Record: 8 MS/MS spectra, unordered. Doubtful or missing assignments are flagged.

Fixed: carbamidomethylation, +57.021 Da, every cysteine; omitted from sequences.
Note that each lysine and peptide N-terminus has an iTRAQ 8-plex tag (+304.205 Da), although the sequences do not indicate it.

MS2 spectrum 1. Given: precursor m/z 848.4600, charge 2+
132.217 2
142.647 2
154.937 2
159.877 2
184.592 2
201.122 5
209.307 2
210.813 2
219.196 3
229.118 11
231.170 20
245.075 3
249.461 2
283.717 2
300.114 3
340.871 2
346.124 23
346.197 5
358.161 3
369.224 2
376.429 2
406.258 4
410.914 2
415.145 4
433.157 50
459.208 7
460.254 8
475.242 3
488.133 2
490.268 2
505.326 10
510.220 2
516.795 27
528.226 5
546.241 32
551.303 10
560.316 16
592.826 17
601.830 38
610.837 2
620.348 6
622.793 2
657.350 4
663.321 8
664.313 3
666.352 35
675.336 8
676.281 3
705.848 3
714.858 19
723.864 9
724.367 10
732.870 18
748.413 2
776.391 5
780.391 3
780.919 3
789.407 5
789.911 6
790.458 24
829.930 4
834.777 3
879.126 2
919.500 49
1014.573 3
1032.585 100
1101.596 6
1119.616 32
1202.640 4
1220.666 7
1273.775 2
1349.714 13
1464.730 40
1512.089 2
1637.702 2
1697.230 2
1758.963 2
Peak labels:
b7	1032.585
int. STED	433.157
b6	919.500
b11	1464.730
b8	1119.616
b5	790.458
int. TED	346.124
y2	231.170
b10	1349.714
int. DL	229.118
b2	505.326
y6	663.321
int. TEDL	459.208
b9	1220.666
b8-H2O	1101.596
b3	620.348
y3	346.197
int. IS	201.122
y7	776.391
b9-H2O	1202.640
b1	406.258
int. EDL	358.161
y4	475.242
b7-H2O	1014.573
int. ED	245.075
Proposed sequence: TVDGLEISTEDLV picked at isotope +1, 0.99
Formula: C66[13C]7H123N16[15N]O28 | Backbone bonds with an ion: 10 of 12 | Protein match: SHSP domain-containing protein (PTTT1_LOCUS6917, A0A8J9TET6) | Residues: 204-216

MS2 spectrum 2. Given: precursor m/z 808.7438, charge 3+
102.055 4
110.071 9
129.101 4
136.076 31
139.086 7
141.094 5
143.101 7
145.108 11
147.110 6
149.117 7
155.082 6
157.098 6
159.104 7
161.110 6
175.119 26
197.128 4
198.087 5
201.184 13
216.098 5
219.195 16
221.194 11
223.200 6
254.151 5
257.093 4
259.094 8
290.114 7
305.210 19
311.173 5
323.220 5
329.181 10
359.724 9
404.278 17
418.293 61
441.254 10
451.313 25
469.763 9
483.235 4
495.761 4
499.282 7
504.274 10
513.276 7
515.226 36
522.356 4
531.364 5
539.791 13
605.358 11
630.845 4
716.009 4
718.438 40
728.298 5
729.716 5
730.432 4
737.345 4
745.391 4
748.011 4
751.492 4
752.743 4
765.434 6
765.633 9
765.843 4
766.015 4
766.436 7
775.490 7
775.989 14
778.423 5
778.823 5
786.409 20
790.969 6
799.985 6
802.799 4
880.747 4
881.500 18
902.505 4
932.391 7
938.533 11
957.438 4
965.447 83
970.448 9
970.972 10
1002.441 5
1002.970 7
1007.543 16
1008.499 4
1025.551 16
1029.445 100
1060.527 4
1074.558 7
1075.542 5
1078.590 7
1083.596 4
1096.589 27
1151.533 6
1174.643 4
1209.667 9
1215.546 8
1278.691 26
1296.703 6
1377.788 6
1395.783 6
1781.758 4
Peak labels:
y9	1029.445
y9-CH4SO	965.447
b4	718.438
y9++	515.226
imm(Y)	136.076
b8	1096.589
y1	175.119
b10-H2O	1278.691
cleaved tag	305.210
b5	881.500
b1	404.278
b7-H2O	1007.543
b7	1025.551
b3	605.358
b6	938.533
int. GSAL	329.181
b9	1209.667
y11	1215.546
b8-H2O	1078.590
y8	932.391
b11-H2O	1377.788
b11	1395.783
b10	1296.703
int. VPG	254.151
y6	728.298
int. GSA	216.098
int. GSA-H2O	198.087
Proposed sequence: VSNLYGSALSVPGFGM[Oxidation]FSN[Deamidated]R, 0.95
Formula: C101[13C]7H166N27[15N]O33S | Backbone bonds with an ion: 13 of 19 | Protein match: thioredoxin-dependent peroxiredoxin (PTTT1_LOCUS13600, A0A8J9SIE3) | Residues: 153-172

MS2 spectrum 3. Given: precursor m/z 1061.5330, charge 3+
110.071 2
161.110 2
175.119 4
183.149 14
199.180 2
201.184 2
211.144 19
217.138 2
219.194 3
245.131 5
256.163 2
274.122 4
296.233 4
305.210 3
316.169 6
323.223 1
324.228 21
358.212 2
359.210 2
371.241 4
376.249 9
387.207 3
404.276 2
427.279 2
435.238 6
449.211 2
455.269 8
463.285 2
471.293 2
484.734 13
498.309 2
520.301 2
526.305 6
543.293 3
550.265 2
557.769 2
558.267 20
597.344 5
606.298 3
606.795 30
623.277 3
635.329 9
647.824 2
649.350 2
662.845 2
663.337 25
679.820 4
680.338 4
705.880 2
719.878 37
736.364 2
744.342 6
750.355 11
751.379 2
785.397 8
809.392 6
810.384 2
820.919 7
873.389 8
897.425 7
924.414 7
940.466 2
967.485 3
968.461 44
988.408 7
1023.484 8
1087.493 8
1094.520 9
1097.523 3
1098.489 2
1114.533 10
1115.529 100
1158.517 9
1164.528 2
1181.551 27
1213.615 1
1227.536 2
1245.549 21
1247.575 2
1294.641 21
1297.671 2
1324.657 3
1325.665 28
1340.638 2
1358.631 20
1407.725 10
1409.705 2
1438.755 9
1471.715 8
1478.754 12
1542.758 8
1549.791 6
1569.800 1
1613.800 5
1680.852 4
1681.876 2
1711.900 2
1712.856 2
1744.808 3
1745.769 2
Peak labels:
b8	1115.529
b7	968.461
b10	1325.665
y11-CH4SO	1181.551
y12-CH4SO	1294.641
y11	1245.549
int. PII	324.228
y12	1358.631
int. PI	211.144
int. PI-CO	183.149
y14-CH4SO	1478.754
b5	750.355
y13-CH4SO	1407.725
b1	376.249
b4	635.329
y10-CH4SO	1094.520
y10	1158.517
b11	1438.755
y9	1087.493
y13	1471.715
y14	1542.758
y9-CH4SO	1023.484
int. PIIM	455.269
y7	873.389
y8-CH4SO	924.414
y8	988.408
b6	897.425
y7-CH4SO	809.392
y3	435.238
int. IMA	316.169
y6	744.342
y15-CH4SO	1549.791
int. PIIMA	526.305
int. IM	245.131
y15	1613.800
int. PIIMAA	597.344
y12++	679.820
y1	175.119
int. MAA	274.122
y3-CH4SO	371.241
cleaved tag	305.210
b8-H2O	1097.523
int. IMAA	387.207
y11++	623.277
int. FPI	358.212
b3	520.301
a10	1297.671
a7	940.466
y4	550.265
b2	463.285
y12-H2O	1340.638
imm(H)	110.071
int. FPII	471.293
int. AAI	256.163
y12-CH4SO++	647.824
y13++	736.364
b8-NH3	1098.489
y11-H2O	1227.536
int. IM-CO	217.138
b12	1569.800
Proposed sequence: ASGN[Deamidated]DFAFPIIMAAIISAVDEHGDLM[Oxidation]R, 0.99
Formula: C133[13C]7H220N35[15N]O44S2 | Backbone bonds with an ion: 23 of 26 | Protein match: GLNA, glutamine synthase (GLNA, B7G6Q6) | Residues: 373-399

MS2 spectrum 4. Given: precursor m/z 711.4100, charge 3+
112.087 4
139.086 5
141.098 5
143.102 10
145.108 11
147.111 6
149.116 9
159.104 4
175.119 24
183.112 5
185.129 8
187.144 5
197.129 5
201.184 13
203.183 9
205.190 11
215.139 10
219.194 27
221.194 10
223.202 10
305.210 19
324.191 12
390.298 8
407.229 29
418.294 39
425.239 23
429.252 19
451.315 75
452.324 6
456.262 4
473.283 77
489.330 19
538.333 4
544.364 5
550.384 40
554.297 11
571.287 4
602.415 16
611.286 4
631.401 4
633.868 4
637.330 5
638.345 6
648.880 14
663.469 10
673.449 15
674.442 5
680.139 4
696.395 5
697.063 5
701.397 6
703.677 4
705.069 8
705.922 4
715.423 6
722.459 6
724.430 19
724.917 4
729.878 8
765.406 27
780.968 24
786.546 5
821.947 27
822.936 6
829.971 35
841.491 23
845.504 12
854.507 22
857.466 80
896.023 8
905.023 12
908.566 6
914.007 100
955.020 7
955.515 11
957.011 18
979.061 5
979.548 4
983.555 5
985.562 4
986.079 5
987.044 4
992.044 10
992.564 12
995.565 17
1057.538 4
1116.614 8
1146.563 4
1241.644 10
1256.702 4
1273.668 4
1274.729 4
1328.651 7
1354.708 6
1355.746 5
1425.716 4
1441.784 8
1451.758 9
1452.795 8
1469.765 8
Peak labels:
y16++	857.466
y4	473.283
b1	418.294
b13++	829.971
y14++	765.406
y15++	821.947
y1	175.119
y7++	429.252
cleaved tag	305.210
b2	489.330
b3	602.415
b4	673.449
y11-NH3	1241.644
y13++	729.878
p-H2O+++	705.069
a1	390.298
y12-NH3	1328.651
y6	701.397
b5	786.546
b16++	979.061
y5-NH3	571.287
b10	1274.729
y4-NH3	456.262
b10-H2O	1256.702
imm(R-NH3)	112.087
Proposed sequence: IAIALSTNADRLDIGQR picked at isotope +1, 0.99
Formula: C84[13C]7H159N28[15N]O29 | Backbone bonds with an ion: 9 of 16 | Protein match: Mg-protoporphyrin IX chelatase (PHATRDRAFT_50740, B7FTA2) | Residues: 296-312

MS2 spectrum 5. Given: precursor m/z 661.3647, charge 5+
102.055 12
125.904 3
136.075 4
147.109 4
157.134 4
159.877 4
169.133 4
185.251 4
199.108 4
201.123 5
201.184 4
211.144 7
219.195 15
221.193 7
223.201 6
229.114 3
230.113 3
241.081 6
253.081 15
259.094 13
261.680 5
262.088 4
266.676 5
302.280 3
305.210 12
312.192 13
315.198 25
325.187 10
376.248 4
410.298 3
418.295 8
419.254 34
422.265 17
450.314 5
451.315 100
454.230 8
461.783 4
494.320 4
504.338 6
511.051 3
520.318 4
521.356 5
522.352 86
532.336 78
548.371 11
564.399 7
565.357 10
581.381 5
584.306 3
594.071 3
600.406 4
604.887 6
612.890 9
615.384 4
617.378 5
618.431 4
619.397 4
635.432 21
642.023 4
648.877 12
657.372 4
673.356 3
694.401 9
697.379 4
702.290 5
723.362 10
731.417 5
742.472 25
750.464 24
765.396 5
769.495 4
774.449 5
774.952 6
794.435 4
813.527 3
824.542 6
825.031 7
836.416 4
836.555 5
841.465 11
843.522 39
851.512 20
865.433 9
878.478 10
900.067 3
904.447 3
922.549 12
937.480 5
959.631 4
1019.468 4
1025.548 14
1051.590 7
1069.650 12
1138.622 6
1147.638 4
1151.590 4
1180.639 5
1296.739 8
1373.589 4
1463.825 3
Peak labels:
y1	451.315
y2	522.352
b2	532.336
b5	843.522
b1	419.254
b4	742.472
y4	750.464
y3	635.432
y5	851.512
int. PLT	312.192
int. EE	259.094
cleaved tag	305.210
imm(E)	102.055
y6	922.549
int. PVQ	325.187
int. PVQE	454.230
b9	1296.739
y7	1051.590
int. IP	211.144
a2	504.338
int. EE-H2O	241.081
int. IS	201.123
y2++	261.680
y8	1180.639
y6++	461.783
int. TP	199.108
int. PTAISN	584.306
Proposed sequence: NIPLTPVQEPTAISNLEEEATDLAK picked at isotope +1, 0.80; else NIPLTPVQEPTAISN[Deamidated]LEEEATDLAK, 0.15
The 1 Da shift has two readings: isotope or deamidation.
Protein match: Photosystem I assembly protein Ycf4 (ycf4, A0T0A2) | Residues: 148-172

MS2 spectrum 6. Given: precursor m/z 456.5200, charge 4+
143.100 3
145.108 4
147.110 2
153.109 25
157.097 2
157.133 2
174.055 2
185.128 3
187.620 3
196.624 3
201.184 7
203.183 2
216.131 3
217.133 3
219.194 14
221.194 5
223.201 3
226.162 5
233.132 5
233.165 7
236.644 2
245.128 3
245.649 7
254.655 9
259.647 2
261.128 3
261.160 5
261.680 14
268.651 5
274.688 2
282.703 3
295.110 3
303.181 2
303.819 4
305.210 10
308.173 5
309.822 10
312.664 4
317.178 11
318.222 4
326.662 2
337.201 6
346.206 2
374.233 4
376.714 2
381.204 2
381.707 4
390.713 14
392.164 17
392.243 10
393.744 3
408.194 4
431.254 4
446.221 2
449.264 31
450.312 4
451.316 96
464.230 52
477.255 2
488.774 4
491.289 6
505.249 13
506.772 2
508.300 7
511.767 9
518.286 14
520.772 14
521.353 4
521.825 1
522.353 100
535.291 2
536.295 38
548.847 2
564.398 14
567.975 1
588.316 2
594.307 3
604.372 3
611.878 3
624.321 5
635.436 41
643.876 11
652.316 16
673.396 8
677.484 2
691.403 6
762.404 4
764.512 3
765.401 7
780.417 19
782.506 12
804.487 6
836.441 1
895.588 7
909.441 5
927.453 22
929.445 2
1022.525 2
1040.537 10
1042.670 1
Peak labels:
y2	522.353
y1	451.316
y3	635.436
b3	536.295
b2	449.264
b6	927.453
b5	780.417
int. PFM[Oxidation]	392.164
int. PFM[Oxidation]LF	652.316
y2++	261.680
b3-H2O	518.286
int. PFM[Oxidation]L	505.249
y4	782.506
y8++	643.876
cleaved tag	305.210
b7	1040.537
b1	392.243
y5	895.588
int. LF-CO	233.165
int. PFM[Oxidation]LFL	765.401
a3	508.300
y1++	226.162
int. LF	261.160
int. M[Oxidation]L-CO	233.132
b6-H2O	909.441
int. FM[Oxidation]L	408.194
y3++	318.222
b5-H2O	762.404
b2-H2O	431.254
int. LA	185.128
y8-CH4SO++	611.878
int. M[Oxidation]L	261.128
int. PF-CO	217.133
int. PF	245.128
int. FM[Oxidation]	295.110
b7-H2O	1022.525
int. LA-CO	157.133
Proposed sequence: SGSPFM[Oxidation]LFLAK picked at isotope +1, 0.99
Formula: C71[13C]14H136N18[15N]2O21S | Backbone bonds with an ion: 9 of 10 | Protein match: Long-chain acyl-CoA synthetase 4 (U5TS58) | Residues: 361-371

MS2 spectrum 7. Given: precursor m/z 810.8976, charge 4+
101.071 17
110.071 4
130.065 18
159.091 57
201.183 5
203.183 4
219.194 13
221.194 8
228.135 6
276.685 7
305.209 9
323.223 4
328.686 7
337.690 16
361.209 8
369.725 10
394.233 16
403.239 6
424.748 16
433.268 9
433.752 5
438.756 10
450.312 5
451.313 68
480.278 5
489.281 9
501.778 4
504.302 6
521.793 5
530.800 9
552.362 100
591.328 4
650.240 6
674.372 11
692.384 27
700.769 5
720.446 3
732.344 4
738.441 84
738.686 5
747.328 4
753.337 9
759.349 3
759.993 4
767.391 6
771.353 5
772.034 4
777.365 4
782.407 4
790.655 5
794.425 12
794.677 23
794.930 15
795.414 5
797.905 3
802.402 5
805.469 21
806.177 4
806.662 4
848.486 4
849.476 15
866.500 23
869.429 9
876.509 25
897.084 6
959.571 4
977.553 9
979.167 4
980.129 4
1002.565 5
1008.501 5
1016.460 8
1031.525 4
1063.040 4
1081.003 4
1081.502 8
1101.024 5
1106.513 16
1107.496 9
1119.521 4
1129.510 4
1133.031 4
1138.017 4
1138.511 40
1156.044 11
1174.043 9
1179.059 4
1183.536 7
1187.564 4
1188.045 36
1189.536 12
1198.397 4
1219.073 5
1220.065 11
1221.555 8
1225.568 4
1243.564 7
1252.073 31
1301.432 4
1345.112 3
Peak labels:
y2	552.362
y3	738.441
y1	451.313
imm(W)	159.091
b17++	1138.511
b18++	1188.045
b19++	1252.073
b4	692.384
b6	876.509
y4	866.500
b5	805.469
imm(Q)	101.071
y4-H2O++	424.748
y4-NH3	849.476
b4-H2O	674.372
y3++	369.725
cleaved tag	305.209
b1	433.268
b7	977.553
y16-H2O++	1174.043
b13++	869.429
y3-NH3++	361.209
b15++	1016.460
b16++ 13C	1081.502
y2++	276.685
b19-NH3++	1243.564
int. VQ	228.135
b2	504.302
y4++	433.752
b16++	1081.003
b17-H2O++	1129.510
y4-H2O	848.486
imm(H)	110.071
b20++	1345.112
Proposed sequence: QASTIATTM[Dioxidation]MDLHFM[Oxidation]EDVQWTK, 0.40; else QASTIATTMM[Dioxidation]DLHFM[Oxidation]EDVQWTK, 0.35; else QASTIATTM[Oxidation]M[Dioxidation]DLHFMEDVQWTK, 0.10
Localization is not certain.
Protein match: ABC transporter domain-containing protein (PHATRDRAFT_27838, B7G0T6) | Residues: 344-365

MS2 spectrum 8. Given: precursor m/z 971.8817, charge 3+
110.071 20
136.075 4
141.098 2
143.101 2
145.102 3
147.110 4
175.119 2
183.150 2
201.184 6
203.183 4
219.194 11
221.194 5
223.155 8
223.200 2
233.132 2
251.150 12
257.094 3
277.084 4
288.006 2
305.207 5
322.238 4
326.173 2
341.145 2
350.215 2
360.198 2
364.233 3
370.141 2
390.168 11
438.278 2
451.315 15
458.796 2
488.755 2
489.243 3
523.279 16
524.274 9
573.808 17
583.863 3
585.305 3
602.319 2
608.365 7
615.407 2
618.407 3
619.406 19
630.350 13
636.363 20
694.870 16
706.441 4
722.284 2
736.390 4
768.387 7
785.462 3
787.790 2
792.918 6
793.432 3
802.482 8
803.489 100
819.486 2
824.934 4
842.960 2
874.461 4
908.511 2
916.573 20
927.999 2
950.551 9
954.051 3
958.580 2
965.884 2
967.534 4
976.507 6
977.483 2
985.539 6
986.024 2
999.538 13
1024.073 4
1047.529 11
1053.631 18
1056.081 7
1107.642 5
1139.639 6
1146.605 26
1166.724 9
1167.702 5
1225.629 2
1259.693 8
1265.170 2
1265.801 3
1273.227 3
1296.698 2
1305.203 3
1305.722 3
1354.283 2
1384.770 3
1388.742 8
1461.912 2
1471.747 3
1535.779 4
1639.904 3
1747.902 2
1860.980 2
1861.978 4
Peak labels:
y5	803.489
b8	1146.605
y6	916.573
imm(H)	110.071
b2	636.363
y3	619.406
y7	1053.631
b1	523.279
y1	451.315
b15++	999.538
int. LH	251.150
int. LEM[Oxidation]	390.168
b7	1047.529
p-CH4SO+++	950.551
y8	1166.724
b9	1259.693
b10	1388.742
int. LH-CO	223.155
b16++	1056.081
a2	608.365
y19++	1139.639
b6	976.507
y19-CH4SO++	1107.642
y4	706.441
int. EM[Oxidation]	277.084
b11	1535.779
b14 13C	1861.978
int. LHL	364.233
y9	1265.801
y8++	583.863
y6++	458.796
p-H2O+++	965.884
int. VLH	350.215
b14	1860.980
b13	1747.902
int. PAGD	341.145
y11-CH4SO	1461.912
Proposed sequence: W[Dioxidation]LPAGDAVLEM[Oxidation]IVLHLPSPAK, 0.90
Formula: C120[13C]14H217N31[15N]2O36S | Backbone bonds with an ion: 16 of 20 | Protein match: Tr-type G domain-containing protein (PTTT1_LOCUS10886, A0A8J9X1A3) | Residues: 232-252

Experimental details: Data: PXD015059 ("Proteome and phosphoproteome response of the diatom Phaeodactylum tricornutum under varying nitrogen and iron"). The biological material was derived from Phaeodactylum tricornutum. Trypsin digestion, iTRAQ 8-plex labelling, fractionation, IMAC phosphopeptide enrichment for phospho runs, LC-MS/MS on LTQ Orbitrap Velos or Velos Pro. The peptides come from proteins digested with trypsin. Measurements were performed with LTQ Orbitrap Velos as the instrument.